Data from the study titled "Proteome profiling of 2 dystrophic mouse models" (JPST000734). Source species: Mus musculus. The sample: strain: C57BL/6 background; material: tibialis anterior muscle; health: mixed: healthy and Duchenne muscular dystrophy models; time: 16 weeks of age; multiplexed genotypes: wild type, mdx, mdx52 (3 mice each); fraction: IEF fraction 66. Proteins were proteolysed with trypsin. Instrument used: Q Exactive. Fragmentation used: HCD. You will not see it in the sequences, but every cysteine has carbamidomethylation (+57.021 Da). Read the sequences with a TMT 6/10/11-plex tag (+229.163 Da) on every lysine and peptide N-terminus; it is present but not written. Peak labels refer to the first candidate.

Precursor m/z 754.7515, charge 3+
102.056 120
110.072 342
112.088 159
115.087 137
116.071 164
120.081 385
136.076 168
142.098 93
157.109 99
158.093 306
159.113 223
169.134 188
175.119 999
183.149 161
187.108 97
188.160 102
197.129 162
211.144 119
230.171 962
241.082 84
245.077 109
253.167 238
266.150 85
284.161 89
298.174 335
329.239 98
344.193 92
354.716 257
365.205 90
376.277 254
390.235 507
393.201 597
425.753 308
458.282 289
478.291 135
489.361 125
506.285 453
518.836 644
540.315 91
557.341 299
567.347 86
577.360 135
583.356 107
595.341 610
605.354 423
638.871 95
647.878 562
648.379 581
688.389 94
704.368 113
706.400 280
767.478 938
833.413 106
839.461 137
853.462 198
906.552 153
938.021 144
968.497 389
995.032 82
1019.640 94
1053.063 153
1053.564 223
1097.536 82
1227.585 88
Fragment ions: {"175.119": "y1", "557.341": "y5", "767.478": "y7", "518.836": "y9++", "583.356": "y10++", "647.878": "y11++", "393.201": "b1", "506.285": "b2", "605.354": "b3", "706.400": "b4", "853.462": "b5", "968.497": "b6", "1097.536": "b7", "995.032": "b15++", "157.109": "y1-H2O", "158.093": "y1-NH3", "344.193": "y3-NH3", "540.315": "y5-NH3", "906.552": "y8-NH3", "1019.640": "y9-NH3", "638.871": "y11-H2O++", "688.389": "b4-H2O", "365.205": "a1", "478.291": "a2", "577.360": "a3", "159.113": "int(VS-CO)", "169.134": "int(PV-CO)", "183.149": "int(PL-CO)", "187.108": "int(VS)", "197.129": "int(PV)", "211.144": "int(PL)", "245.077": "int(DE)", "266.150": "int(PVS-H2O)", "284.161": "int(PVS)", "102.056": "imm E", "112.088": "imm R-NH3", "120.081": "imm F", "230.171": "cleaved tag", "648.379": "y11++ 13C"}
Candidate: M[+31.9898]LVTFDEELRPLPVSVR
Reliability: fairly high, 90%
PTMs: dioxidation on M1; Elemental formula: C98[13C]4H169N24[15N]O30S; Precursor error: +1.5 ppm; Matched intensity: 68%; Measured neutral mass: 2261.233 Da; Order taken from the database: L9-R10, P11-L12, P13-S15